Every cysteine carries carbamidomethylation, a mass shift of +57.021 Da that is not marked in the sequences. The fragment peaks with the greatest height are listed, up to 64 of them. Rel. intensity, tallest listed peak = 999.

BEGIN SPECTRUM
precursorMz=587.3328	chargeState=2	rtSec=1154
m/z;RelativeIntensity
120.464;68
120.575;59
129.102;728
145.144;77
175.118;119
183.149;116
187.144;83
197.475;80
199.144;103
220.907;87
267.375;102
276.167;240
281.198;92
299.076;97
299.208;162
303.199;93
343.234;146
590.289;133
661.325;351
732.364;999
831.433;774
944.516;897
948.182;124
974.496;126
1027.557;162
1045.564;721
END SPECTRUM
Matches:
1. KTIVAANAETR (prob. 0.99)
Calculated monoisotopic mass: 1172.6513 Da; Error: -0.2 ppm; Intensity explained: 67%; Bond coverage: 8 of 10; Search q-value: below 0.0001; Species: Flavobacterium johnsoniae; Neutral mass: 1172.651 Da
Annotation:
  732.364 y7
  944.516 y9
  831.433 y8
  1045.564 y10
  661.325 y6
  276.167 y2
  1027.557 y10-H2O
  343.234 b3
  590.289 y5
  175.118 y1

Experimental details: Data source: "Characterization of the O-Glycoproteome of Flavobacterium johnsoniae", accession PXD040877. The sample was obtained from Flavobacterium johnsoniae UW101. Sample details: strain: UW101; extract: SDS-PAGE gel bands, trypsin digest. Proteins were digested with trypsin. Instrument = Orbitrap Fusion Lumos.